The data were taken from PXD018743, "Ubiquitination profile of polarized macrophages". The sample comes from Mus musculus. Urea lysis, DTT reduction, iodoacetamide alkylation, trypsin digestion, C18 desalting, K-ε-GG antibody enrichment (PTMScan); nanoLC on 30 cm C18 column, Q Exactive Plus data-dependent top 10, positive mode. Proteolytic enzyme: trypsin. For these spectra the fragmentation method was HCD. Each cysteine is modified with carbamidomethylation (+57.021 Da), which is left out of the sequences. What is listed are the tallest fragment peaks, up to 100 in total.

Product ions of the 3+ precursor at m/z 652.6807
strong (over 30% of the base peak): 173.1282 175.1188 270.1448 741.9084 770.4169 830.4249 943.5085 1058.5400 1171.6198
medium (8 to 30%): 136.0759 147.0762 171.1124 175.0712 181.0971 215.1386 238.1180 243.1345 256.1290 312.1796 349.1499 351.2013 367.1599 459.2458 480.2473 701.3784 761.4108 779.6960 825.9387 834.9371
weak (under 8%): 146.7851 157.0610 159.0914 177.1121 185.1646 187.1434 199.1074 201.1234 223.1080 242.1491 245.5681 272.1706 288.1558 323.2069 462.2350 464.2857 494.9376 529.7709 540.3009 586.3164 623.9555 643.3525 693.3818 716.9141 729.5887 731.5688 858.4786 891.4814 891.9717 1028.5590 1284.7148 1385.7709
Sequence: SSLEGPTILDIEK(gg)FHR 99%
PTMs: a diglycine remnant of ubiquitin on K13; Calculated monoisotopic mass: 1955.0112 Da; Mass error: +4.6 ppm; Explained intensity: 81%; Cleavages seen: 14 of 15; Source protein: Cytoplasmic FMR1-interacting protein 1 (Cyfip1, Q7TMB8); Position in protein: 582-597; Species: Mus musculus; Precursor neutral mass: 1955.020 Da; Residues the ladder does not order: none
Annotation: y1 +R (175.1188); y2 +H (312.1796); y3 +F (459.2458); y4 +K(gg) (701.3784); y4++ (351.2013); y5 +E (830.4249); y6 +I (943.5085); y7 +D (1058.5400); y7++ (529.7709); y8 +L (1171.6198); y8++ (586.3164); y9 +I (1284.7148); y10 +T (1385.7709); y10++ (693.3818); y11++ +P (741.9084); y12++ +G (770.4169); y13++ +E (834.9371); y14++ +L (891.4814); b2 +SS (175.0712); b3 +L (288.1558); y12-H2O++ (761.4108); y13-H2O++ (825.9387); b2-H2O (157.0610); b3-H2O (270.1448); a2 (147.0762); internal PT-CO (171.1124); internal SL-CO (173.1282); internal PT-H2O (181.0971); internal TI-CO (187.1434); internal PT (199.1074); internal SL (201.1234); internal TI (215.1386); internal GPT-H2O (238.1180); internal LE (243.1345); internal GPT (256.1290); internal PTILD (540.3009)